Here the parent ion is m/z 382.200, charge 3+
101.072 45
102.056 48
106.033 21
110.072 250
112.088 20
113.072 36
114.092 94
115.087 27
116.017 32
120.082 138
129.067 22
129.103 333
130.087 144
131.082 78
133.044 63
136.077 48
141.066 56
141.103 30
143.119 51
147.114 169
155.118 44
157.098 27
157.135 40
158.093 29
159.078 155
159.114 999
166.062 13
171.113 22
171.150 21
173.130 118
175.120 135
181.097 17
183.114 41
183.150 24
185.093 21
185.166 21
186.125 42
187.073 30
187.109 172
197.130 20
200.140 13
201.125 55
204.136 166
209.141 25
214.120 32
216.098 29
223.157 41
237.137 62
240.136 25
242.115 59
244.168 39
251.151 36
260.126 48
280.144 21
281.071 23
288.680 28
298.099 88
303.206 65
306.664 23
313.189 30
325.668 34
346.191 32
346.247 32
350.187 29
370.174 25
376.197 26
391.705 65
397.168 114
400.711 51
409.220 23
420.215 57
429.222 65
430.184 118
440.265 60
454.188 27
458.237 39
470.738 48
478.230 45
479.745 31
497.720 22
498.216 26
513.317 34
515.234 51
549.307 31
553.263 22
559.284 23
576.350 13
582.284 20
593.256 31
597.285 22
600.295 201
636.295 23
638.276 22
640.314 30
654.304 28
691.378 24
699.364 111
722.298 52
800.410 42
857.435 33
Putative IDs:
- SVTGTVC[Carbamidomethyl]HVGK	99%
PTMs: carbamidomethylation on C7
Matched intensity: 66%
Bonds covered: 9 of 10
Measured neutral mass: 1143.578 Da
What each peak is: 110.072 -> imm H, 129.103 -> y1-H2O, 130.087 -> y1-NH3, 131.082 -> internal TG-CO, 133.044 -> imm C(cam), 141.066 -> internal TG-H2O, 147.114 -> y1, 157.098 -> internal VG, 159.078 -> internal TG, 159.114 -> a2, 173.130 -> internal VT-CO, 183.114 -> internal VT-H2O, 186.125 -> y2-H2O, 187.109 -> b2, 201.125 -> internal VT, 204.136 -> y2, 209.141 -> internal HV-CO, 237.137 -> internal HV, 242.115 -> internal TGT-H2O, 260.126 -> internal TGT, 298.099 -> internal C[Carbamidomethyl]H, 303.206 -> y3, 350.187 -> y6++, 376.197 -> parent-H2O+++, 391.705 -> y7-H2O++, 397.168 -> internal VC[Carbamidomethyl]H, 400.711 -> y7++, 420.215 -> y8-H2O++, 429.222 -> y8++, 440.265 -> y4, 454.188 -> internal C[Carbamidomethyl]HVG, 470.738 -> y9-H2O++, 479.745 -> y9++, 498.216 -> internal TVC[Carbamidomethyl]H, 600.295 -> y5, 699.364 -> y6, 800.410 -> y7, 857.435 -> y8

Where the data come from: Species sampled: Homo sapiens. Recorded for this sample: method: Q Exactive, LC-MS/MS. The peptide ions were fragmented by HCD.